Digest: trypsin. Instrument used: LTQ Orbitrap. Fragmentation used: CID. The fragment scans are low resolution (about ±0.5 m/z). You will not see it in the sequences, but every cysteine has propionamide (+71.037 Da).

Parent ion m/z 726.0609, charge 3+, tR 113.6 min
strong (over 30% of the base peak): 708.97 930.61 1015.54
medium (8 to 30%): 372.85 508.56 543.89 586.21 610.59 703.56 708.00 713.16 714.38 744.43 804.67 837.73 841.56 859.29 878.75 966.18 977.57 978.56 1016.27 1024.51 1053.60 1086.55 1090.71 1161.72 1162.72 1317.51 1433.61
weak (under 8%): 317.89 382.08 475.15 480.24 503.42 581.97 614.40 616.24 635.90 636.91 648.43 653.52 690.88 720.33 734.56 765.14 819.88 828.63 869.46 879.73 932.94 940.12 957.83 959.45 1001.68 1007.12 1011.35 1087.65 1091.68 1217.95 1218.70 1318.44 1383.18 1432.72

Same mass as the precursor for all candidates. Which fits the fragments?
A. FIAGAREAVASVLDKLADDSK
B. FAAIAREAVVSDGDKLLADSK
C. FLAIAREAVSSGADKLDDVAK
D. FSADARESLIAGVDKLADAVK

D: FSADARESLIAGVDKLADAVK.

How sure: almost certain, 99%
Ion assignments:
m/z 372.85: y7++
m/z 503.42: y5+
m/z 508.56: y10++
m/z 543.89: y11++
m/z 586.21: y17+++
m/z 616.24: y6+
m/z 708.00: b14-H2O++
m/z 744.43: y7+
m/z 765.14: y15++
m/z 837.73: b16++
m/z 841.56: y8-H2O+
m/z 859.29: y8+
m/z 878.75: y17++
m/z 930.61: b18++
m/z 959.45: b9-H2O+
m/z 966.18: b19++
m/z 977.57: b9+
m/z 978.56: b9+ 13C
m/z 1015.54: y10+ or b20++
m/z 1086.55: y11+
m/z 1087.65: y11+ 13C
m/z 1090.71: b10+
m/z 1091.68: b10+ 13C
m/z 1161.72: b11+
m/z 1162.72: b11+ 13C
m/z 1317.51: b13+
m/z 1318.44: b13+ 13C
m/z 1432.72: b14+